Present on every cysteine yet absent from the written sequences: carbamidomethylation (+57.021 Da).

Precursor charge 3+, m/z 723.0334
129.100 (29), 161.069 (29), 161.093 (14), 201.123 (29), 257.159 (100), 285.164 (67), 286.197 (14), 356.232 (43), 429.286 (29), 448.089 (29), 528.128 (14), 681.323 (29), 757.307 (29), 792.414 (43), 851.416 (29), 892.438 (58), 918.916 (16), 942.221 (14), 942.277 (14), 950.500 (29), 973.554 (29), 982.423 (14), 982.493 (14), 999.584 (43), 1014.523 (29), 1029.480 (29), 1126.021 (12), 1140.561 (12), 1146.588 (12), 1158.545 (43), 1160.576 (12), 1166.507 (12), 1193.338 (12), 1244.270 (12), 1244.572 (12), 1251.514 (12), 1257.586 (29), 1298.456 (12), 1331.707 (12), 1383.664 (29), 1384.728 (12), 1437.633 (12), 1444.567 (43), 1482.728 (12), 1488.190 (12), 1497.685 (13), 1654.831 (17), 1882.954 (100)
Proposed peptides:
* AGGVVEATVCYSGDMLKPGKK (prob. 90%)
Mods: only the fixed ones
Chemical formula: C93H155N25O30S2
Monoisotopic mass: 2166.0813 Da
Precursor mass error: -1.4 ppm
Matched intensity: 26%
Bonds covered: 8 of 20
Residues the ladder does not order: A1-V4, C10-S12, G13-K17, P18-K21
Fragment matches: y4+ 429.286, y14++ 792.414, y16++ 892.438, y9+ 973.554, y18-H2O++ 982.493, y12+ 1383.664, y13+ 1482.728, y15+ 1654.831, y17+ 1882.954

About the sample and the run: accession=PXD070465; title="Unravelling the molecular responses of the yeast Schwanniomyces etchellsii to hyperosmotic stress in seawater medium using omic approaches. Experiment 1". Conditions of this sample: organism: Schwanniomyces etchellsii; strain: CECT 11406; material: yeast cells. Digestion of the proteins employed trypsin. The mass spectrometer used for acquisition was TripleTOF 6600+.